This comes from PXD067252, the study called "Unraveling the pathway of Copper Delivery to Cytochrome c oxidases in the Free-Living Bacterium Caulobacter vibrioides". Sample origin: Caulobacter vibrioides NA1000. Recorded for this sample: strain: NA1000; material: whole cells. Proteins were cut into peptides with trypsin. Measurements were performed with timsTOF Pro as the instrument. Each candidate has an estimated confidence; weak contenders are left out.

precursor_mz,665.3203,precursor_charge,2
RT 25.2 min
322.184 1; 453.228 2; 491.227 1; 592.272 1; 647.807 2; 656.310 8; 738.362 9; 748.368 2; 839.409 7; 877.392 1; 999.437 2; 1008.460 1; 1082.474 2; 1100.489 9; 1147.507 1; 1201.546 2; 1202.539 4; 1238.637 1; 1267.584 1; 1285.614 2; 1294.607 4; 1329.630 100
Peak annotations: 322.184 (y(2) +FR) | 453.228 (y(3) +M) | 738.362 (y(6) +GVE) | 839.409 (y(7) +T) | 999.437 (y(8) +C(+57.02)) | 1100.489 (y(9) +T) | 1201.546 (y(10) +T) | 491.227 (b(4)) | 592.272 (b(5) +T) | 748.368 (b(7) +GV) | 877.392 (b(8) +E) | 1008.460 (b(9) +M) | 1082.474 (y(9)-H2O) | 656.310 (precursor-H2O²⁺) | 1329.630 (precursor)
Sequence: KTTC(+57.02)TGVEMFR
Posterior probability: 0.99
Molecular formula: C55H92N16O18S2
Precursor mass error: +3.3 ppm
Cleavages seen: 8 of 10
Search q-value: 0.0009
Source protein: Elongation factor Tu (tufA, Q99QM0)
Position in protein: 255-265
Species: Caulobacter vibrioides
Precursor neutral mass: 1328.626 Da
Termini: one end was not made by the enzyme
Order taken from the database: G6-V7, F10-R11